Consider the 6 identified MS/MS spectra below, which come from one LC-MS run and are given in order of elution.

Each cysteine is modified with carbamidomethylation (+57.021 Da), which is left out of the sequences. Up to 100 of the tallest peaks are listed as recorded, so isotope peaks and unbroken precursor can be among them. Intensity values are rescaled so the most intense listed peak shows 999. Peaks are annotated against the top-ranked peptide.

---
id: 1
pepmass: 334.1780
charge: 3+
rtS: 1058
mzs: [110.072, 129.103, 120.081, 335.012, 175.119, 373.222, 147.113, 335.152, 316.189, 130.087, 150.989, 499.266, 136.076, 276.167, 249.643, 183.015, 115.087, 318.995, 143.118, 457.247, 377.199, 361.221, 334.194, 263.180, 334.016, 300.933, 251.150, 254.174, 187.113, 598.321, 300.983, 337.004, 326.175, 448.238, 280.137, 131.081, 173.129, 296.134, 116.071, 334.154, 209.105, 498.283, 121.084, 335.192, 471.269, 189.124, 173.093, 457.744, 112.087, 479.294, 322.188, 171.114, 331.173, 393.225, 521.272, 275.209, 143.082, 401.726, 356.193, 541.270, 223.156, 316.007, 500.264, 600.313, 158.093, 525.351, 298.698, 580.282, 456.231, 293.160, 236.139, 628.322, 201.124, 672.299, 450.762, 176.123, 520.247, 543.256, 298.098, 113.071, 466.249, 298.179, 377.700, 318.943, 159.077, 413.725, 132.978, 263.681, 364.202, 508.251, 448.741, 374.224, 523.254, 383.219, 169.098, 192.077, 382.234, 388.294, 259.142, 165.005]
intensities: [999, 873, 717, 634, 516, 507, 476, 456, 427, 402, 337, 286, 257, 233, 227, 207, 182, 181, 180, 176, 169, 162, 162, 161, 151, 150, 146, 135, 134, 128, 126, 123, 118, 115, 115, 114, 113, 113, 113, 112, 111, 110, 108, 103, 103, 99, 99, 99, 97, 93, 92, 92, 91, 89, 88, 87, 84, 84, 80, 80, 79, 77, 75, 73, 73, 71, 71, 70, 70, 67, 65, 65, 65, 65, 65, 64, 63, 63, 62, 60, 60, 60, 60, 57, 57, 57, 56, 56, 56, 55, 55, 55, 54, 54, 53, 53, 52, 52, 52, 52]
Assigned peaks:
immonium R-NH3 112.087
y1-NH3 158.093
y1 175.119
y1 M+1 176.123
y3²⁺ 187.113
y2-NH3 259.142
y2 276.167
b3 331.173
y3-NH3 356.193
y3 373.222
y3 M+1 374.224
y7²⁺ 413.725
y8-H2O²⁺ 448.238
y8-H2O²⁺ M+1 448.741
y8²⁺ 457.247
a5 471.269
b5 499.266
Top candidate: SSRPAEPTR
Certainty: 99%

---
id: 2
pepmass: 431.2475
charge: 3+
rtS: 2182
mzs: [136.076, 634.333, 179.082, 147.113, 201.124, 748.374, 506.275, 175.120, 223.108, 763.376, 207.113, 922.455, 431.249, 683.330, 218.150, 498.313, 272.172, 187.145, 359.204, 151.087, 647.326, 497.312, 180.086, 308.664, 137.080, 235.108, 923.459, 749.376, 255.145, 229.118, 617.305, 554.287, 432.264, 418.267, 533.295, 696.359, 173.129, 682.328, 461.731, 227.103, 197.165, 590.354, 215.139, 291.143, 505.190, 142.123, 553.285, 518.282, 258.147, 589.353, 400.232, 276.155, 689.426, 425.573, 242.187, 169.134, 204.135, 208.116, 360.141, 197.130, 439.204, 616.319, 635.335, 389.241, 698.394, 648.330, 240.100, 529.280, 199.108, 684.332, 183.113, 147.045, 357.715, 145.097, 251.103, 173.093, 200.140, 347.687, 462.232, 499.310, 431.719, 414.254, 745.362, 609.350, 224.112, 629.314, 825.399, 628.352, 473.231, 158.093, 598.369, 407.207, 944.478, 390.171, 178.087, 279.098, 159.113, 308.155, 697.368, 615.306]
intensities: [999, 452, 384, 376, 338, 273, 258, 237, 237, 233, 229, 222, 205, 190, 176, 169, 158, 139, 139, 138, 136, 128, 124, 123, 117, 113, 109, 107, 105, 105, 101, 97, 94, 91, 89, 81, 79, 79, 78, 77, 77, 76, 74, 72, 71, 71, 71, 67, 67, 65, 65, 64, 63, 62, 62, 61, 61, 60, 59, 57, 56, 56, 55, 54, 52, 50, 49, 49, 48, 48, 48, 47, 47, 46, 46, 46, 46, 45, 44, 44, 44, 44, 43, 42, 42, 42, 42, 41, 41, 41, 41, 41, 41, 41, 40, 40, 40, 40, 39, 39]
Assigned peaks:
immonium Y 136.076
immonium Y M+1 137.080
y1 147.113
y2-H2O 200.140
y2-NH3 201.124
y2 218.150
b2 242.187
y5-H2O²⁺ 258.147
y8³⁺ 308.155
y4 418.267
precursor-NH3³⁺ 425.573
precursor³⁺ 431.249
y8²⁺ 461.731
y8²⁺ M+1 462.232
int. PEYD 505.190
b9-NH3²⁺ 529.280
y5 533.295
y6 696.359
y6 M+1 697.368
y7 825.399
y8 922.455
y8 M+1 923.459
b8-NH3 944.478
Top candidate: KLKPEYDSLAK
Certainty: 99%

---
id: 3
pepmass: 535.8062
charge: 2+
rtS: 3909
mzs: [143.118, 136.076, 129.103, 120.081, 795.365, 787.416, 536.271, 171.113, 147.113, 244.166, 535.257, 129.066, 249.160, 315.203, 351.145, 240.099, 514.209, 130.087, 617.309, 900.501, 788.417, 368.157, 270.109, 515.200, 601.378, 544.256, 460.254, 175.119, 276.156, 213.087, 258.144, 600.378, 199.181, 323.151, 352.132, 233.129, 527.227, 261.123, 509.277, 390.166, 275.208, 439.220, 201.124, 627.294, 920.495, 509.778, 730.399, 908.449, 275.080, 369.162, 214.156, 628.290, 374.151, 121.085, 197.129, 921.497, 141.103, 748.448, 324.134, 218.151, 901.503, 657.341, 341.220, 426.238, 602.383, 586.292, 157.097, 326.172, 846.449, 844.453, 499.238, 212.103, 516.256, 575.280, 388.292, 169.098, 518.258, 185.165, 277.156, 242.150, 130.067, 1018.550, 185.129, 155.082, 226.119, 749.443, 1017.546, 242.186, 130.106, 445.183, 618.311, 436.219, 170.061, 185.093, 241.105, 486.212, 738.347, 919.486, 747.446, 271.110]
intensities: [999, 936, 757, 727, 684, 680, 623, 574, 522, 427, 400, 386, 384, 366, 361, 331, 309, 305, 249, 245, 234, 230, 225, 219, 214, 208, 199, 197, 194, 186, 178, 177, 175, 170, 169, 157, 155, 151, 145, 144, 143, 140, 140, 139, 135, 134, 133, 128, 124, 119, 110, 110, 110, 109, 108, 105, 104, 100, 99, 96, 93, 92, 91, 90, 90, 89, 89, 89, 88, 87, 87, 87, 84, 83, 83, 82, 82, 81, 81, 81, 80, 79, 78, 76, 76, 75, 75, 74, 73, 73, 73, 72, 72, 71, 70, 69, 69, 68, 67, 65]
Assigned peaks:
y1-H2O 129.103
y1-NH3 130.087
y1-H2O M+1 130.106
a2 143.118
y1 147.113
b2 171.113
y2 244.166
b4 341.220
int. CNV 374.151
y5 617.309
y5 M+1 618.311
y6 730.399
y7 787.416
y7 M+1 788.417
y8 900.501
y8 M+1 901.503
Top candidate: AVIGICNVPK
Certainty: 99%
Probable co-eluting peptide: EQQISPGDFPDIKK, charge 3, m/z 534.61; its peaks: y2 275.208, y3 388.292, y5 600.378, y6 747.446, y8 919.486

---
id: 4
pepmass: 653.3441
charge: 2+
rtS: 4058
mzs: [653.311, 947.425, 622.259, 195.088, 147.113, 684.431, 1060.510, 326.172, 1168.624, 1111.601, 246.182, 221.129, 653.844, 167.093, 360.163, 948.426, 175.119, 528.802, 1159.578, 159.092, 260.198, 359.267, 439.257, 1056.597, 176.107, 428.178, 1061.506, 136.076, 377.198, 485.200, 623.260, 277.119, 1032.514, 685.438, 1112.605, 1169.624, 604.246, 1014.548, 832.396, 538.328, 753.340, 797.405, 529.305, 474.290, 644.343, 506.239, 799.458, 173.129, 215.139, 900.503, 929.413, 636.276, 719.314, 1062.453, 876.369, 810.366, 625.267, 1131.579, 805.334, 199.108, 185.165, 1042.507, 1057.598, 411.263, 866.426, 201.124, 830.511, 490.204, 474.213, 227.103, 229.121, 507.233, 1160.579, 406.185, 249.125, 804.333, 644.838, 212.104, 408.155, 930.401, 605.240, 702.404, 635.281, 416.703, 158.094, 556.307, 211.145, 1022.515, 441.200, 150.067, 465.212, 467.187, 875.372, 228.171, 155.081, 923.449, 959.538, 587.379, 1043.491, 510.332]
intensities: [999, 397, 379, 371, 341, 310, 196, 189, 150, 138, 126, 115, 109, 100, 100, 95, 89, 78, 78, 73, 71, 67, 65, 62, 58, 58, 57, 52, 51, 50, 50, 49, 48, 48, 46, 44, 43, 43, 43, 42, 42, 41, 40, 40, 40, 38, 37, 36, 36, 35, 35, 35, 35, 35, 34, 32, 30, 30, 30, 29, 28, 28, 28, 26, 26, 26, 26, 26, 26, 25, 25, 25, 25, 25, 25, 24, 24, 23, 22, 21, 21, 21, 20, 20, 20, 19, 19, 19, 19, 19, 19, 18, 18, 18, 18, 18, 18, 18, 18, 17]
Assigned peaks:
y1 147.113
int. GP 155.081
a2 167.093
b2 195.088
int. LD-CO 201.124
int. PL 211.145
int. PN 212.104
y2-H2O 228.171
int. LD 229.121
y2 246.182
int. DPL 326.172
y3 359.267
b7²⁺ 360.163
b4 406.185
b8²⁺ 416.703
int. PNTD 428.178
int. PLDL 439.257
int. DPLD 441.200
b9-H2O²⁺ 465.212
b9²⁺ 474.213
y4 474.290
b5-NH3 490.204
b5 507.233
int. PLDLV 538.328
y10²⁺ 556.307
y5 587.379
b6-H2O 604.246
b6 622.259
b6 M+1 623.260
precursor-H2O²⁺ 644.343
y6 684.431
y6 M+1 685.438
b7 719.314
y7 799.458
b8 832.396
y8 900.503
b9-H2O 929.413
b9-NH3 930.401
b9 947.425
b9 M+1 948.426
y9 1014.548
a10 1032.514
b10-H2O 1042.507
b10-NH3 1043.491
b10 1060.510
b10 M+1 1061.506
y10 1111.601
y10 M+1 1112.605
a11 1131.579
b11 1159.578
b11 M+1 1160.579
y11 1168.624
y11 M+1 1169.624
Top candidate: HGPNTDPLDLVK
Certainty: 99%

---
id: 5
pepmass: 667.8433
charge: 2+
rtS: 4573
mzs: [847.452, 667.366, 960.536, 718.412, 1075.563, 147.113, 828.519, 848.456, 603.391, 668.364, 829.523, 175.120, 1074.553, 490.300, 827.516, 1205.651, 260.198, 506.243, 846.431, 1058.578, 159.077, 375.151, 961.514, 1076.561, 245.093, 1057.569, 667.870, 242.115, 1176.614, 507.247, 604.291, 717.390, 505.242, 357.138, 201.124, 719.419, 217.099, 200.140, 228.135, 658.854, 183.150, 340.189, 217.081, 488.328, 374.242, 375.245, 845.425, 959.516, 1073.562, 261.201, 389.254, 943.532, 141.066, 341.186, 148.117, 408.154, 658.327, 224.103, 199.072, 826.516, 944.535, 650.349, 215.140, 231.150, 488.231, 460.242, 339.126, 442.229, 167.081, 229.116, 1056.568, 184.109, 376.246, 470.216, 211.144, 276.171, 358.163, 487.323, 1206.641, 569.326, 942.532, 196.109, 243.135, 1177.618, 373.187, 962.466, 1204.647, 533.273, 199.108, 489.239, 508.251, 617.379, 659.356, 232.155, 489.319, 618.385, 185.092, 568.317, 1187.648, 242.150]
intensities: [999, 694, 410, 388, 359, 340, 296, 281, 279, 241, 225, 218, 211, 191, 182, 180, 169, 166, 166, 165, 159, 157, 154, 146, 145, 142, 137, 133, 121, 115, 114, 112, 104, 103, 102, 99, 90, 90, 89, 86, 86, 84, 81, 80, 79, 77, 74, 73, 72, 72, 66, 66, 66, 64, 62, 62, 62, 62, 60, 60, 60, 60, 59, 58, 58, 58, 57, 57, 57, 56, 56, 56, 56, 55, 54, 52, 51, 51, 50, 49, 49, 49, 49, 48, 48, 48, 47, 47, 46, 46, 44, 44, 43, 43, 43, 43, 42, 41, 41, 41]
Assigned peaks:
b2-H2O 141.066
b2 159.077
y1 175.120
b3-H2O 242.115
b4-H2O 357.138
int. DIE 358.163
b4 375.151
y3 389.254
a5 460.242
b5 488.231
y4 490.300
y5 603.391
y6 718.412
y6 M+1 719.419
y7 847.452
y7 M+1 848.456
y8-H2O 942.532
y8 960.536
y9-H2O 1057.569
y9-H2O M+1 1058.578
y9 1075.563
y9 M+1 1076.561
y10 1176.614
y10 M+1 1177.618
Top candidate: GTTDIEDITTIR
Certainty: 99%
Probable co-eluting peptide: QMLDELAAETGR, charge 2, m/z 667.33; its peaks: y5 533.273, y7 717.390, y8 846.431, y10 1074.553

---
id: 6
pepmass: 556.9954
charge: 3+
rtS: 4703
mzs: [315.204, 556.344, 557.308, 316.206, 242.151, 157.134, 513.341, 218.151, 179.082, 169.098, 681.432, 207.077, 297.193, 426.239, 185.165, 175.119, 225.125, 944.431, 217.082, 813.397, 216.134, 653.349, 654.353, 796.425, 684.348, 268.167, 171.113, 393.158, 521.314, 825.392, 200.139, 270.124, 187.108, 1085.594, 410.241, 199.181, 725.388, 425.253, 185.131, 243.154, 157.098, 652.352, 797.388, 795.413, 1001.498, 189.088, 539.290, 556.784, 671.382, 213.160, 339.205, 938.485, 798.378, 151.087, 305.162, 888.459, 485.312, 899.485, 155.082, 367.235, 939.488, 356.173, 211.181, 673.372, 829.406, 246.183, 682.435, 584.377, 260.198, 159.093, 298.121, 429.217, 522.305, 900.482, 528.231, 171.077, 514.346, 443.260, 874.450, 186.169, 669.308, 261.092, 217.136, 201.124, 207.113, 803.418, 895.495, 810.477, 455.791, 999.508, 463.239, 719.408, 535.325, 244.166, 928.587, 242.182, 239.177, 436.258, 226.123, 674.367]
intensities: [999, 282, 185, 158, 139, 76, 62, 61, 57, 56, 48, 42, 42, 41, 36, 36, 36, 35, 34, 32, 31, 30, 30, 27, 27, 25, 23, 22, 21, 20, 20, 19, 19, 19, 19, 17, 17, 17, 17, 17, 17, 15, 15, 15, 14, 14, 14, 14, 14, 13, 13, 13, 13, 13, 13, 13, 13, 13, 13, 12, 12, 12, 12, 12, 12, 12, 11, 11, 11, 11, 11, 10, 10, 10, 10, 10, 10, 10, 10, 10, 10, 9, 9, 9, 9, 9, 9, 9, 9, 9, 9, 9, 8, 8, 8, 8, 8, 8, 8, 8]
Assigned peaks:
b2 157.098
y2 246.183
y5 513.341
y5 M+1 514.346
b6 584.377
y7 681.432
y7 M+1 682.435
y8 810.477
b10 1085.594
Top candidate: VGVSKIFQEPAPGIVK
Certainty: 90%

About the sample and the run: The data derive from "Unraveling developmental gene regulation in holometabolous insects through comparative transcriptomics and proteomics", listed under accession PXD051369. Species: Bombyx mori. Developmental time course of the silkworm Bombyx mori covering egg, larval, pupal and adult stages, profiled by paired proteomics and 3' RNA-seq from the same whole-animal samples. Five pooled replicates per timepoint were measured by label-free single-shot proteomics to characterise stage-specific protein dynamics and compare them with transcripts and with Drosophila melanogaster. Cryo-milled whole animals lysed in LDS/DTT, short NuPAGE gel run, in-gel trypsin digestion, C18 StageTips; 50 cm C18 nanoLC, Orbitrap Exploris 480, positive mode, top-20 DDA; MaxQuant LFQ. Conditions of this sample: material: whole animal; time: pupa, day 3 post-pupation; stage: pupa. Enzyme: trypsin. The spectra come from Orbitrap Exploris 480, and fragmentation was by HCD.